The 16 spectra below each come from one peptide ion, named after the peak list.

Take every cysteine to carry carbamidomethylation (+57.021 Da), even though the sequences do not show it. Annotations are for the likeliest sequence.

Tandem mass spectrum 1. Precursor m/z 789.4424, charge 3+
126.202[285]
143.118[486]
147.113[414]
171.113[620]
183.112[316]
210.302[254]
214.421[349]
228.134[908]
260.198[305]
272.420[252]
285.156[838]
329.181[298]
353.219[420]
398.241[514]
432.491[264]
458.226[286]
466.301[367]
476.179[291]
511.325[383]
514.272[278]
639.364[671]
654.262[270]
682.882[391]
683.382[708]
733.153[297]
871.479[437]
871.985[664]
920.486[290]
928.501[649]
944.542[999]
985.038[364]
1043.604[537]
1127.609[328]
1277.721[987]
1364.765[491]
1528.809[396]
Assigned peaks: 147.113 [y1], 260.198 [y2], 944.542 [y8], 1043.604 [y9], 1277.721 [y11], 639.364 [y11^2+], 1364.765 [y12], 682.882 [y12^2+], 871.479 [y15^2+], 928.501 [y16^2+], 985.038 [y17^2+], 171.113 [b2], 398.241 [b4], 511.325 [b5], 143.118 [a2], 228.134 [int. LN], 285.156 [int. GLN], 329.181 [int. LNT], 458.226 [int. ISQE], 871.985 [y15^2+ isotope]
Interpretation: IGLNLNTLYSPHVNISQEILK
Posterior probability: 0.98
Other contenders: none in contention

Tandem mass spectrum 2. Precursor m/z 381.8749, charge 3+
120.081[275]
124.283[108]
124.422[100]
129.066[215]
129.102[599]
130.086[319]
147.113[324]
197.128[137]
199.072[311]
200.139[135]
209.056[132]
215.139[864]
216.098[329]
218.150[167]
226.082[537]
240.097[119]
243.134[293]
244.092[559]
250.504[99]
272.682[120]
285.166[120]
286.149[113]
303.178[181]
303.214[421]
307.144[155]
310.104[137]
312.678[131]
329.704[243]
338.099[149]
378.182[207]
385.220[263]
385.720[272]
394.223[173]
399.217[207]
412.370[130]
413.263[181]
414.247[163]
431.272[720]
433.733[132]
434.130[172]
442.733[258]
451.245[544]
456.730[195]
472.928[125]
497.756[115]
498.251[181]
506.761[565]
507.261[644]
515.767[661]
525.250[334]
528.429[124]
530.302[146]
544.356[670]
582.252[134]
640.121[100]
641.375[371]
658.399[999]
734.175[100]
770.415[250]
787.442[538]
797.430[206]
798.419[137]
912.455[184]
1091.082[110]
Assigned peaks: 147.113 [y1], 303.214 [y2], 431.272 [y3], 544.356 [y4], 272.682 [y4^2+], 658.399 [y5], 329.704 [y5^2+], 787.442 [y6], 394.223 [y6^2+], 451.245 [y7^2+], 515.767 [y8^2+], 243.134 [b2], 129.102 [y1-H2O], 130.086 [y1-NH3], 413.263 [y3-H2O], 414.247 [y3-NH3], 641.375 [y5-NH3], 770.415 [y6-NH3], 385.220 [y6-H2O^2+], 442.733 [y7-NH3^2+], 506.761 [y8-H2O^2+], 582.252 [b5-H2O], 215.139 [a2], 216.098 [int. EN-CO], 226.082 [int. EN-H2O], 244.092 [int. EN], 285.166 [int. QR], 507.261 [y8-H2O^2+ isotope]
Interpretation: LENENLQRK
Posterior probability: 0.99
Other contenders: none in contention

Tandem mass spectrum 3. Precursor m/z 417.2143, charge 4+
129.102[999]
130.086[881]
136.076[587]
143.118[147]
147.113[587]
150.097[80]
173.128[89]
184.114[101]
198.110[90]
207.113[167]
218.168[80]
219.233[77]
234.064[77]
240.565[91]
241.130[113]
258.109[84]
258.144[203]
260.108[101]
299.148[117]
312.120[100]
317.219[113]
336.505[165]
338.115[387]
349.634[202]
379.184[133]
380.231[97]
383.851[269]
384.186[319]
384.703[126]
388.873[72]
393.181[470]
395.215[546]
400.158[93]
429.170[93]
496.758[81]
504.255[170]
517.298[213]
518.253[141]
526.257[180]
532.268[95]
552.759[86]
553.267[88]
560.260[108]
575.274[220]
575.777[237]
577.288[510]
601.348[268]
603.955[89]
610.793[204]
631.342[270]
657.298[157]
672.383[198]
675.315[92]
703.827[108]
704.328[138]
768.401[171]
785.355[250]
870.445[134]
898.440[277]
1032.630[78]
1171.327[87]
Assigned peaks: 147.113 [y1], 317.219 [y3], 517.298 [y5], 631.342 [y6], 768.401 [y7], 384.703 [y7^2+], 395.215 [b3], 198.110 [b3^2+], 526.257 [b4], 657.298 [b5], 785.355 [b6], 393.181 [b6^2+], 898.440 [b7], 518.253 [b8^2+], 575.274 [b9^2+], 383.851 [b9^3+], 610.793 [b10^2+], 675.315 [b11^2+], 703.827 [b12^2+], 129.102 [y1-H2O], 130.086 [y1-NH3], 496.758 [y9-NH3^2+], 241.130 [b2-NH3], 870.445 [a7], 258.109 [int. AEG], 260.108 [int. MQ], 384.186 [b9^3+ isotope], 575.777 [b9^2+ isotope], 704.328 [b12^2+ isotope]
Interpretation: TRHMMQIHNAEGIK
Posterior probability: 0.99
Other contenders: none in contention

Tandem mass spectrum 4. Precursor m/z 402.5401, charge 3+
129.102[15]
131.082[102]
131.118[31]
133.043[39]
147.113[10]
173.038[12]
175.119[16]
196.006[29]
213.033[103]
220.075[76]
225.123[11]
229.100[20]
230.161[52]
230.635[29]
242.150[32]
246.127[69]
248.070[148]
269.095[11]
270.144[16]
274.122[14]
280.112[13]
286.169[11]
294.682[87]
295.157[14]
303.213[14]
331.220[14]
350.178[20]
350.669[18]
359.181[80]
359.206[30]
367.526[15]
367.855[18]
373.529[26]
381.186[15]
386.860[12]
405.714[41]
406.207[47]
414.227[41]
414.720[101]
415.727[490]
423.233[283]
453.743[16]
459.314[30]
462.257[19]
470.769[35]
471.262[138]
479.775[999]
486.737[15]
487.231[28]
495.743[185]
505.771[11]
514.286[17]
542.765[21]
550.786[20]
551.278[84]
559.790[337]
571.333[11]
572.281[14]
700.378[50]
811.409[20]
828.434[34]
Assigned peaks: 147.113 [y1], 303.213 [y2], 459.314 [y3], 230.161 [y3^2+], 294.682 [y4^2+], 359.206 [y5^2+], 423.233 [y6^2+], 479.775 [y7^2+], 559.790 [y8^2+], 373.529 [y8^3+], 248.070 [b2], 129.102 [y1-H2O], 571.333 [y4-NH3], 286.169 [y4-NH3^2+], 700.378 [y5-NH3], 828.434 [y6-NH3], 414.227 [y6-H2O^2+], 414.720 [y6-NH3^2+], 470.769 [y7-H2O^2+], 471.262 [y7-NH3^2+], 550.786 [y8-H2O^2+], 551.278 [y8-NH3^2+], 220.075 [a2], 242.150 [int. LQ], 246.127 [int. CL-CO], 274.122 [int. CL], 133.043 [imm C(cam)]
Interpretation: SCLQEERRK
Posterior probability: 0.99
Other contenders: none in contention

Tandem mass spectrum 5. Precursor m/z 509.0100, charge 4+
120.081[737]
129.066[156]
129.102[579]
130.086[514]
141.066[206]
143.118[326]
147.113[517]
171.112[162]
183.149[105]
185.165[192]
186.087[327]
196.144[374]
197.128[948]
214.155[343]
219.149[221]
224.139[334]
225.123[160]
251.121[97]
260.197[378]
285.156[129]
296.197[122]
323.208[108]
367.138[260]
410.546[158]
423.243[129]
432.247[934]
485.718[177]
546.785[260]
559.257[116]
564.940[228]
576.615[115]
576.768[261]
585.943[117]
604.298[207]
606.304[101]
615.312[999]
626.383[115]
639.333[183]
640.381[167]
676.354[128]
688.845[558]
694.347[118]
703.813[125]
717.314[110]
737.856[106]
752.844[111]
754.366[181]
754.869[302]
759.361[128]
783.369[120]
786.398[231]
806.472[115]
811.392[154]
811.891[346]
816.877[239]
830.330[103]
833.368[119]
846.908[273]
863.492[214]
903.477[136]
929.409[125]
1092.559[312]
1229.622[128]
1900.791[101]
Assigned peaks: 147.113 [y1], 260.197 [y2], 863.492 [y6], 432.247 [y6^2+], 1092.559 [y8], 546.785 [y8^2+], 1229.622 [y9], 615.312 [y9^2+], 410.546 [y9^3+], 688.845 [y10^2+], 754.366 [y11^2+], 811.392 [y12^2+], 846.908 [y13^2+], 564.940 [y13^3+], 129.102 [y1-H2O], 130.086 [y1-NH3], 606.304 [y9-H2O^2+], 224.139 [b2-H2O], 225.123 [b2-NH3], 323.208 [b3-H2O], 639.333 [b6-H2O], 786.398 [b7-H2O], 576.768 [b10-H2O^2+], 214.155 [a2], 143.118 [int. VA-CO], 171.112 [int. VA], 186.087 [int. AN], 285.156 [int. VAN], 367.138 [int. HND], 604.298 [int. FRYH], 120.081 [imm F], 754.869 [y11^2+ isotope]
Interpretation: QLVANMFHNDFRYHLK
Posterior probability: 0.99
Other contenders: none in contention

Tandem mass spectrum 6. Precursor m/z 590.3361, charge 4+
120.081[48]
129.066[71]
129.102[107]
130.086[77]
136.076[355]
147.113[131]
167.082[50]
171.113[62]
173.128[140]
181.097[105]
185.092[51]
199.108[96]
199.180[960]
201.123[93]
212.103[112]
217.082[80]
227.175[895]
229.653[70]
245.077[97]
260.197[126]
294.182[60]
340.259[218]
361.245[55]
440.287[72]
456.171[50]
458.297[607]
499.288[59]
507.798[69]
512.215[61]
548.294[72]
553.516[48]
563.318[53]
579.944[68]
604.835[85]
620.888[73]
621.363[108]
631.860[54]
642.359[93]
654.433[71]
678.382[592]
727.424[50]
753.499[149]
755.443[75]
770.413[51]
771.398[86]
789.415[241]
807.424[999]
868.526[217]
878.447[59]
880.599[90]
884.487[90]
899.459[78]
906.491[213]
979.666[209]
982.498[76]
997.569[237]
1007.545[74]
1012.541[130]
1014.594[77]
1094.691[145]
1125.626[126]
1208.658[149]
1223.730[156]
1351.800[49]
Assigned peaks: 147.113 [y1], 260.197 [y2], 361.245 [y3], 458.297 [y4], 229.653 [y4^2+], 621.363 [y5], 678.382 [y6], 807.424 [y7], 906.491 [y8], 1007.545 [y9], 227.175 [b2], 340.259 [b3], 880.599 [b8], 979.666 [b9], 1094.691 [b10], 1223.730 [b11], 1351.800 [b12], 129.102 [y1-H2O], 130.086 [y1-NH3], 440.287 [y4-H2O], 789.415 [y7-H2O], 199.180 [a2], 171.113 [int. LG], 173.128 [int. TV-CO], 181.097 [int. PT-H2O], 199.108 [int. PT], 201.123 [int. TV], 217.082 [int. DE-CO], 245.077 [int. DE], 136.076 [imm Y]
Interpretation: LLLLGRTLVDEQTVEGYPTIK
Posterior probability: 0.99
Other contenders: none in contention

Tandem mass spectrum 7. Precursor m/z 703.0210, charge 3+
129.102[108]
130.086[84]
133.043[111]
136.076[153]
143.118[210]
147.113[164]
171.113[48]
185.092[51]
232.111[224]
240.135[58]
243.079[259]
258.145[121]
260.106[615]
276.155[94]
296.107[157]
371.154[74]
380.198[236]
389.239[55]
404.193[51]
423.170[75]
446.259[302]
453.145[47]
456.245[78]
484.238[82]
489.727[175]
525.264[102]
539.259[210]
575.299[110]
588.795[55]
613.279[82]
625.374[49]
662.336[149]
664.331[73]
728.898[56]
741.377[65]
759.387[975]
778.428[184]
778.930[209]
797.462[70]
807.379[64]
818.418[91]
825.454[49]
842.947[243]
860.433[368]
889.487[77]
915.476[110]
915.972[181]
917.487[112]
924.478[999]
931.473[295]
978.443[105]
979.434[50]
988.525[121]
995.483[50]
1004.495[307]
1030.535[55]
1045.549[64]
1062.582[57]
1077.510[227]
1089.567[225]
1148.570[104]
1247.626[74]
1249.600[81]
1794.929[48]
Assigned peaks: 147.113 [y1], 276.155 [y2], 389.239 [y3], 446.259 [y4], 575.299 [y5], 662.336 [y6], 759.387 [y7], 380.198 [y7^2+], 860.433 [y8], 931.473 [y9], 1030.535 [y10], 728.898 [y14^2+], 778.428 [y15^2+], 842.947 [y16^2+], 924.478 [y17^2+], 1004.495 [y18^2+], 260.106 [b2], 423.170 [b3], 807.379 [b6], 404.193 [b6^2+], 1077.510 [b9], 539.259 [b9^2+], 588.795 [b10^2+], 1247.626 [b11], 129.102 [y1-H2O], 130.086 [y1-NH3], 258.145 [y2-H2O], 741.377 [y7-H2O], 915.476 [y17-H2O^2+], 915.972 [y17-NH3^2+], 995.483 [y18-H2O^2+], 232.111 [a2], 143.118 [int. VA-CO], 171.113 [int. VA], 185.092 [int. PS], 371.154 [int. PSEG], 453.145 [int. CYE], 484.238 [int. PSEGL], 613.279 [int. PSEGLE], 133.043 [imm C(cam)], 136.076 [imm Y], 778.930 [y15^2+ isotope]
Interpretation: VCYEVRVGNVATPSEGLEK
Posterior probability: 0.99
Other contenders: none in contention

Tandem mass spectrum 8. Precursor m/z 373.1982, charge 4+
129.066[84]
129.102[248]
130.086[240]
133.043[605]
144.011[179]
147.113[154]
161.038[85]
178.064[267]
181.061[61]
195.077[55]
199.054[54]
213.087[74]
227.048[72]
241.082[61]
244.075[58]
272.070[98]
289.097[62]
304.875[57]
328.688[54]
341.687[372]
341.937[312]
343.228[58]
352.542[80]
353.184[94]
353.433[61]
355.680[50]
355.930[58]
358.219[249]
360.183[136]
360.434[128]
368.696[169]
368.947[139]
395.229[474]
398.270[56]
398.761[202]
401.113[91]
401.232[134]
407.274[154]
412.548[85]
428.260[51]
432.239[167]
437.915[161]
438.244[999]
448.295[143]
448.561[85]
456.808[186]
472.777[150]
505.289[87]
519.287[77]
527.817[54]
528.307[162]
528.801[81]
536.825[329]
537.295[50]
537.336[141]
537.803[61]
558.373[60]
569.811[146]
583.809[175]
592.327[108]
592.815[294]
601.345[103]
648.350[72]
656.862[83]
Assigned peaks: 147.113 [y1], 558.373 [y5], 407.274 [y7^2+], 456.808 [y8^2+], 304.875 [y8^3+], 536.825 [y9^2+], 358.219 [y9^3+], 601.345 [y10^2+], 401.232 [y10^3+], 289.097 [b2], 448.561 [b11^3+], 129.102 [y1-H2O], 130.086 [y1-NH3], 428.260 [y4-NH3], 398.761 [y7-NH3^2+], 448.295 [y8-NH3^2+], 528.307 [y9-NH3^2+], 656.862 [y11-NH3^2+], 272.070 [b2-NH3], 401.113 [b3-NH3], 133.043 [a1], 368.696 [precursor-H2O^4+], 368.947 [precursor-H2O^4+ isotope]
Interpretation: CQECVRVIRAAK
Posterior probability: 0.99
Other contenders: none in contention

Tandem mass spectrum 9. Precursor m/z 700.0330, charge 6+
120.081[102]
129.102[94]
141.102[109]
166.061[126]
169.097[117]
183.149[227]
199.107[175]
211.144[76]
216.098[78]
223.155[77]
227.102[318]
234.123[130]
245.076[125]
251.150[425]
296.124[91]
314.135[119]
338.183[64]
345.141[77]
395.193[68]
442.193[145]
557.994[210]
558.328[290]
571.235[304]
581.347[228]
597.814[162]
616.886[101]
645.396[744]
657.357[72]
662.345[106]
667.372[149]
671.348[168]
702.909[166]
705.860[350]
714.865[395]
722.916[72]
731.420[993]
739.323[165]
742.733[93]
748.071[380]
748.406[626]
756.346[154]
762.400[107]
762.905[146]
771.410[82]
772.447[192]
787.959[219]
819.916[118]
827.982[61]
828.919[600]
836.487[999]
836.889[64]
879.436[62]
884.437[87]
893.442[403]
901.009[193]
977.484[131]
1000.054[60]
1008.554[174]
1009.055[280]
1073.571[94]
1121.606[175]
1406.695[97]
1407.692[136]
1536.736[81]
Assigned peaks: 616.886 [y10^2+], 645.396 [y11^2+], 702.909 [y12^2+], 731.420 [y13^2+], 787.959 [y14^2+], 836.487 [y15^2+], 557.994 [y15^3+], 901.009 [y16^2+], 1008.554 [y18^2+], 1121.606 [y20^2+], 748.071 [y20^3+], 251.150 [b2], 338.183 [b3], 597.814 [b11^2+], 671.348 [b12^2+], 714.865 [b13^2+], 771.410 [b14^2+], 828.919 [b15^2+], 893.442 [b16^2+], 977.484 [b18^2+], 129.102 [y1-H2O], 827.982 [y15-NH3^2+], 662.345 [b12-H2O^2+], 705.860 [b13-H2O^2+], 762.400 [b14-H2O^2+], 819.916 [b15-H2O^2+], 884.437 [b16-H2O^2+], 223.155 [a2], 141.102 [int. PA-CO], 169.097 [int. PA], 183.149 [int. PI-CO], 199.107 [int. EP-CO], 211.144 [int. PI], 216.098 [int. SQ], 227.102 [int. EP], 245.076 [int. DE], 296.124 [int. PES-H2O], 314.135 [int. PES], 345.141 [int. ESQ], 395.193 [int. EPAP], 442.193 [int. PESQ], 571.235 [int. PESQE], 120.081 [imm F], 558.328 [y15^3+ isotope], 748.406 [y20^3+ isotope], 762.905 [b14-H2O^2+ isotope], 1009.055 [y18^2+ isotope]
Interpretation: LHSQLSGRLDSFSLDEPAPESQEPIGDGPFFIGRVLRK
Posterior probability: 0.90
Other contenders: none in contention

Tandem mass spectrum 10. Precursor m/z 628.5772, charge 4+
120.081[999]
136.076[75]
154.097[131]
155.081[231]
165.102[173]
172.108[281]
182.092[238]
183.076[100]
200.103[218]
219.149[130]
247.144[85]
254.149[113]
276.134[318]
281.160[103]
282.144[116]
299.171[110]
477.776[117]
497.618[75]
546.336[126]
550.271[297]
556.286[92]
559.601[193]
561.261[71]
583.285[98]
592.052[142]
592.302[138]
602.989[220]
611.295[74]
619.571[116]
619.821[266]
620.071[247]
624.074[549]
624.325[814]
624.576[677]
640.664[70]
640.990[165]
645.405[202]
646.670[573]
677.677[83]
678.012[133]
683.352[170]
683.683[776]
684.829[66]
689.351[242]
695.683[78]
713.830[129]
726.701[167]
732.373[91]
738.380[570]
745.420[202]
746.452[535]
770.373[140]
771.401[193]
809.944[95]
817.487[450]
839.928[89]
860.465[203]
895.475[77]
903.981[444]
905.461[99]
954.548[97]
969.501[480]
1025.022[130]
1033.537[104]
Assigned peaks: 546.336 [y5], 645.405 [y6], 746.452 [y7], 817.487 [y8], 954.548 [y9], 477.776 [y9^2+], 745.420 [y13^2+], 809.944 [y14^2+], 860.465 [y15^2+], 903.981 [y16^2+], 602.989 [y16^3+], 969.501 [y17^2+], 646.670 [y17^3+], 1033.537 [y18^2+], 689.351 [y18^3+], 738.380 [y19^3+], 771.401 [y20^3+], 200.103 [b2], 299.171 [b3], 895.475 [y16-NH3^2+], 1025.022 [y18-NH3^2+], 182.092 [b2-H2O], 183.076 [b2-NH3], 281.160 [b3-H2O], 282.144 [b3-NH3], 556.286 [b5-H2O], 713.830 [b12-H2O^2+], 770.373 [b13-H2O^2+], 172.108 [a2], 624.074 [precursor-H2O^4+], 624.325 [precursor-NH3^4+], 219.149 [int. VF-CO], 247.144 [int. VF], 276.134 [int. FQ], 120.081 [imm F], 624.576 [precursor-NH3^4+ isotope]
Interpretation: QAVFQMSTEHRELHATVSRVGK
Posterior probability: 0.99
Other contenders: none in contention

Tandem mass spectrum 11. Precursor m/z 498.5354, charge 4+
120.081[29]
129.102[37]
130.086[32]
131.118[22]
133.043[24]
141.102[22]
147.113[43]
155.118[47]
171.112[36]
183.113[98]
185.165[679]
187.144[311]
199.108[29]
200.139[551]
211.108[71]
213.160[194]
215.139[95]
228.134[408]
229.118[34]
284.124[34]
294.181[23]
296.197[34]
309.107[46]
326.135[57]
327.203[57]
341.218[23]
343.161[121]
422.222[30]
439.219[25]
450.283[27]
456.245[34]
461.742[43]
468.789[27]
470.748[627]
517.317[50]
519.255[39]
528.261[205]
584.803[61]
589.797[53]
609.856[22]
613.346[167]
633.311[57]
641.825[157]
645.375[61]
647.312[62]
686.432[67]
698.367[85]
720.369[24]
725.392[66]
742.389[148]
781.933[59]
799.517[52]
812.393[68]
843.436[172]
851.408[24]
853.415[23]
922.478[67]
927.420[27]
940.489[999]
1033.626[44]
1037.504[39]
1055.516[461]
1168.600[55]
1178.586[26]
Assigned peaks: 147.113 [y1], 686.432 [y7], 799.517 [y8], 468.789 [y9^2+], 1033.626 [y10], 517.317 [y10^2+], 609.856 [y12^2+], 645.375 [y13^2+], 725.392 [y14^2+], 781.933 [y15^2+], 215.139 [b2], 129.102 [y1-H2O], 130.086 [y1-NH3], 200.139 [y2-H2O], 940.489 [b9-H2O], 187.144 [a2], 327.203 [int. IAAA], 133.043 [imm C(cam)]
Interpretation: TLTILCAANPHIAAAVRAK
Posterior probability: 0.99
Other contenders: none in contention

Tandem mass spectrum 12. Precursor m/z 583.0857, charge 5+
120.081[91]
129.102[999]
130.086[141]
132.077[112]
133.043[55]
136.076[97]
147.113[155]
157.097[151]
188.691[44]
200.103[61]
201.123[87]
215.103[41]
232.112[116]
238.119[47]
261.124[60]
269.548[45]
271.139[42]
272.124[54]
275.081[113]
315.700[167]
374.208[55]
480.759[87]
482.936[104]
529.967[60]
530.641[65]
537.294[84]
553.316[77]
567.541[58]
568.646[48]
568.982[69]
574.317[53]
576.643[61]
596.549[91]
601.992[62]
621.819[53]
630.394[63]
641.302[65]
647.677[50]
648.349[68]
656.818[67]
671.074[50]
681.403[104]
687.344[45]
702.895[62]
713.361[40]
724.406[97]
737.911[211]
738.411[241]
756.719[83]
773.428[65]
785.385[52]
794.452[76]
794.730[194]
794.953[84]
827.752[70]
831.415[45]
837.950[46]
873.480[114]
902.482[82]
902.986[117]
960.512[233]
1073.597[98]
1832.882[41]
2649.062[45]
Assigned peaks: 147.113 [y1], 630.394 [y5], 315.700 [y5^2+], 873.480 [y8], 960.512 [y9], 480.759 [y9^2+], 1073.597 [y10], 482.936 [y13^3+], 902.482 [y17^2+], 601.992 [y17^3+], 647.677 [y18^3+], 794.730 [y21^3+], 827.752 [y22^3+], 157.097 [b2], 271.139 [b3], 130.086 [y1-NH3], 129.102 [a2], 201.123 [int. IS], 215.103 [int. VD], 261.124 [int. PY], 275.081 [int. NC], 374.208 [int. PYL], 133.043 [imm C(cam)], 136.076 [imm Y], 902.986 [y17^2+ isotope]
Interpretation: GVNCVDYYHGGDKPYLISGADDRLVK
Posterior probability: 0.90
Other contenders: none in contention

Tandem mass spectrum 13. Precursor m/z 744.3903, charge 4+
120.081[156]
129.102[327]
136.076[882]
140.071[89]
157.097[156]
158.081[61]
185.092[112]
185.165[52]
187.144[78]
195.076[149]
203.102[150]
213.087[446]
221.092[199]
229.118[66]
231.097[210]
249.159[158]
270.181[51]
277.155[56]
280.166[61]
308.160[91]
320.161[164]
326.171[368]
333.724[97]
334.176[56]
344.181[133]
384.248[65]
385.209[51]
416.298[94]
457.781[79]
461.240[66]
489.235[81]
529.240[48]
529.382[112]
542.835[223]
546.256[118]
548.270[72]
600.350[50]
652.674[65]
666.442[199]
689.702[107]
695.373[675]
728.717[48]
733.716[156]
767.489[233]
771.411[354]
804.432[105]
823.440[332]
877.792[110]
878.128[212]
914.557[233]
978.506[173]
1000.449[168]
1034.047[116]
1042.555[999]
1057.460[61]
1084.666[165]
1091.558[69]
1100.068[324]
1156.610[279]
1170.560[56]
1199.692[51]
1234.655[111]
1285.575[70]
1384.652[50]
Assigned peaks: 416.298 [y3], 529.382 [y4], 666.442 [y5], 333.724 [y5^2+], 767.489 [y6], 384.248 [y6^2+], 914.557 [y7], 457.781 [y7^2+], 1084.666 [y9], 542.835 [y9^2+], 1199.692 [y10], 600.350 [y10^2+], 1042.555 [y17^2+], 695.373 [y17^3+], 1100.068 [y18^2+], 733.716 [y18^3+], 1156.610 [y19^2+], 771.411 [y19^3+], 804.432 [y20^3+], 1234.655 [y21^2+], 823.440 [y21^3+], 877.792 [y22^3+], 231.097 [b2], 344.181 [b3], 129.102 [y1-H2O], 1034.047 [y17-NH3^2+], 1091.558 [y18-NH3^2+], 213.087 [b2-H2O], 326.171 [b3-H2O], 489.235 [b4-H2O], 546.256 [b5-H2O], 203.102 [a2], 157.097 [int. GV], 221.092 [int. YG], 229.118 [int. LD], 249.159 [int. LY-CO], 270.181 [int. GVL], 277.155 [int. LY], 320.161 [int. YGV], 334.176 [int. LYG], 385.209 [int. GVLD], 120.081 [imm F], 136.076 [imm Y], 878.128 [y22^3+ isotope]
Interpretation: ETLYGVLDPNTREWTDGLFTHILRK
Posterior probability: 0.99
Other contenders: none in contention

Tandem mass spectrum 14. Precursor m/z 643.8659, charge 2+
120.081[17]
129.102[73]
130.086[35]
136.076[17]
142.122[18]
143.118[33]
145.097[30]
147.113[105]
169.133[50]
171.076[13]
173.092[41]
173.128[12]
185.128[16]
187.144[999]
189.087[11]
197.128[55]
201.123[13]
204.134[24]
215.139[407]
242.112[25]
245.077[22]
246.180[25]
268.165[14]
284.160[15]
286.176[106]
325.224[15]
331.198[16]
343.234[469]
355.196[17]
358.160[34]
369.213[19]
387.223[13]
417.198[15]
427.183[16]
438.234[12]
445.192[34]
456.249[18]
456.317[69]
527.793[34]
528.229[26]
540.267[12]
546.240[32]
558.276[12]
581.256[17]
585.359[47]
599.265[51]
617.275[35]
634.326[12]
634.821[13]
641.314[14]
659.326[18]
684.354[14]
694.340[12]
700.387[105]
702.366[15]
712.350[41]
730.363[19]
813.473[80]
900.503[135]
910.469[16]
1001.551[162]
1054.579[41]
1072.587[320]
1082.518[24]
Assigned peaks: 147.113 [y1], 246.180 [y2], 343.234 [y3], 456.317 [y4], 585.359 [y5], 700.387 [y6], 813.473 [y7], 900.503 [y8], 1001.551 [y9], 1072.587 [y10], 215.139 [b2], 286.176 [b3], 387.223 [b4], 702.366 [b7], 129.102 [y1-H2O], 130.086 [y1-NH3], 325.224 [y3-H2O], 1054.579 [y10-H2O], 527.793 [y10-H2O^2+], 197.128 [b2-H2O], 268.165 [b3-H2O], 369.213 [b4-H2O], 456.249 [b5-H2O], 684.354 [b7-H2O], 187.144 [a2], 145.097 [int. AT-CO], 171.076 [int. TS-H2O], 173.092 [int. AT], 173.128 [int. SI-CO], 185.128 [int. LA], 189.087 [int. TS], 201.123 [int. SI], 245.077 [int. DE], 358.160 [int. IDE], 417.198 [int. TSID], 445.192 [int. SIDE]
Interpretation: TLATSIDEIPVK
Posterior probability: 0.99
Other contenders: none in contention

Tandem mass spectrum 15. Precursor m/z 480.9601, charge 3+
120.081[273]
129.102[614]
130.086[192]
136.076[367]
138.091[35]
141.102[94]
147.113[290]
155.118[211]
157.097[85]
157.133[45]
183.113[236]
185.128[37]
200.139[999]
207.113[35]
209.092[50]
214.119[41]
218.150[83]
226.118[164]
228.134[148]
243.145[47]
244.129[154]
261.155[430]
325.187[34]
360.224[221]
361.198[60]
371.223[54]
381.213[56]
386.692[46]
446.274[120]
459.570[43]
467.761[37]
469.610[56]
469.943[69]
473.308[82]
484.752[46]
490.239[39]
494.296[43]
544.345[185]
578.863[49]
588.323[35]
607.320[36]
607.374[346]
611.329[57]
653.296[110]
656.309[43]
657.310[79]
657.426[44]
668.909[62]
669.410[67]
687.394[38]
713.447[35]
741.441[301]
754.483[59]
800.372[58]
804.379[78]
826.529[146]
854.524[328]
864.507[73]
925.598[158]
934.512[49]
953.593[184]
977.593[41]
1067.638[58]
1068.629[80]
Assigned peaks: 147.113 [y1], 261.155 [y2], 360.224 [y3], 473.308 [y4], 544.345 [y5], 657.426 [y6], 754.483 [y7], 578.863 [y10^2+], 607.374 [y11^2+], 228.134 [b2], 588.323 [b5], 687.394 [b6], 129.102 [y1-H2O], 130.086 [y1-NH3], 243.145 [y2-H2O], 244.129 [y2-NH3], 200.139 [a2], 157.133 [int. LA-CO], 185.128 [int. LA], 214.119 [int. VN], 361.198 [int. GFR], 120.081 [imm F]
Interpretation: NLGFRVPLAIVNK
Posterior probability: 0.99
Other contenders: none in contention

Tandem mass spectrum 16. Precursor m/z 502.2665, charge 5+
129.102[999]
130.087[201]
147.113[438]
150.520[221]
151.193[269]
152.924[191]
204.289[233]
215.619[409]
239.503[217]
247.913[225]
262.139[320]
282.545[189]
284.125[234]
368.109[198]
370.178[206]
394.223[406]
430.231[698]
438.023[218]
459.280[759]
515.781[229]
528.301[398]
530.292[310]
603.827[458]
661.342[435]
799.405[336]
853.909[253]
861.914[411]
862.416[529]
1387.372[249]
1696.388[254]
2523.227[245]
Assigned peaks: 147.113 [y1], 262.139 [y2], 430.231 [y4], 215.619 [y4^2+], 530.292 [y10^2+], 603.827 [y11^2+], 661.342 [y12^2+], 129.102 [b2^2+], 528.301 [b10^2+], 130.087 [y1-NH3], 284.125 [int. PAD]
Interpretation: KKPSSRLGSNMDFSRSISVPADK
Posterior probability: 0.90
Other contenders: none in contention

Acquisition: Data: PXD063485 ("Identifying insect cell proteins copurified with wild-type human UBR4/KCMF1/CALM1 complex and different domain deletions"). The sample under study is from Trichoplusia ni. Conditions of this sample: strain: High Five cells; material: purified recombinant human UBR4/KCMF1/CALM1 complex with copurified insect proteins; extract: HisTrap affinity and size-exclusion purification. Digestion was done with trypsin. The measurements used Orbitrap Exploris 480 as the mass spectrometer and HCD for fragmentation.